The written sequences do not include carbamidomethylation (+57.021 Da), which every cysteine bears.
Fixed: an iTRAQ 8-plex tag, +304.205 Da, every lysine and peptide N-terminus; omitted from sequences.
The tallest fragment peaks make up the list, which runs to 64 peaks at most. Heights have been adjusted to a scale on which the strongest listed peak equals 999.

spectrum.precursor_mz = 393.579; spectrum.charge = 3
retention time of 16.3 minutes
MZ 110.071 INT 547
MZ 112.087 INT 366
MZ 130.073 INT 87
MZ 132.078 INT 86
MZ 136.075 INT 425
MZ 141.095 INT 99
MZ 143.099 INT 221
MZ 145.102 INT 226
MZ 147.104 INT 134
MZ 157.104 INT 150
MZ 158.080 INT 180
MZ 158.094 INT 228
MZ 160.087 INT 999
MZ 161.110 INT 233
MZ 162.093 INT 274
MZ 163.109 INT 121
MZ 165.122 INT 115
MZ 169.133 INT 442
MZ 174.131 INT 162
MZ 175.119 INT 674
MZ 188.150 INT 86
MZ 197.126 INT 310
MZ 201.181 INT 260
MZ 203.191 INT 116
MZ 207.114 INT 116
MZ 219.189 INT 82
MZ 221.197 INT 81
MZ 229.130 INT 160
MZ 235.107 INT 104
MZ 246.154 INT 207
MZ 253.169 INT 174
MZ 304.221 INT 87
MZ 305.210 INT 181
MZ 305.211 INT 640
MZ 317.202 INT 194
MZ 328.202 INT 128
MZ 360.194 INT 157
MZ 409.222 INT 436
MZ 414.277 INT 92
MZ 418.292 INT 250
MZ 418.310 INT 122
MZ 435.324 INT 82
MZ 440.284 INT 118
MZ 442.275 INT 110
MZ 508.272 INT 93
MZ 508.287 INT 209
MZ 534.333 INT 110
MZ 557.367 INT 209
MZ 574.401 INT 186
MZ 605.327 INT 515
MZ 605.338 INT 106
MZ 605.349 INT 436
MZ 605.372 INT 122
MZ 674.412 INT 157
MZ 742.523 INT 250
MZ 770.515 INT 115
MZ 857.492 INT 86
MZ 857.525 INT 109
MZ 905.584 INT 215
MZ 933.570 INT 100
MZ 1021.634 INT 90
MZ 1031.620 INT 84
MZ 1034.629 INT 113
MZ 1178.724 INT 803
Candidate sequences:
- LRPVYAR, 0.99
PTMs: only the fixed ones | Molecular formula: C47[13C]7H91N16[15N]O12 | Theoretical neutral mass: 1177.7238 Da | Explained intensity: 39% | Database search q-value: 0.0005 | Protein: Exosome complex component MTR3 (Exosc6, Q8BTW3) | Protein's organism: Mus musculus | Neutral mass: 1177.715 Da
Peak identities: R-17 immonium = 112.09, Y immonium = 136.08, y1-17 = 158.09, y1 = 175.12, y2-17 = 229.13, y2 = 246.15, tag ion = 305.21, y3 = 409.22, b1 = 418.29, y4 = 508.29, b2-17 = 557.37, b2 = 574.40, y5 = 605.34, a4 = 742.52, b4 = 770.52, a5 = 905.58, b5 = 933.57, prec = 1178.72

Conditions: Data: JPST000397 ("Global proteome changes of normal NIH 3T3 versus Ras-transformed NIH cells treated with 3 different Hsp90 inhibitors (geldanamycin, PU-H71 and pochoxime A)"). Taxonomy: Mus musculus. The digestion used trypsin. For these measurements the instrument was TripleTOF 5600.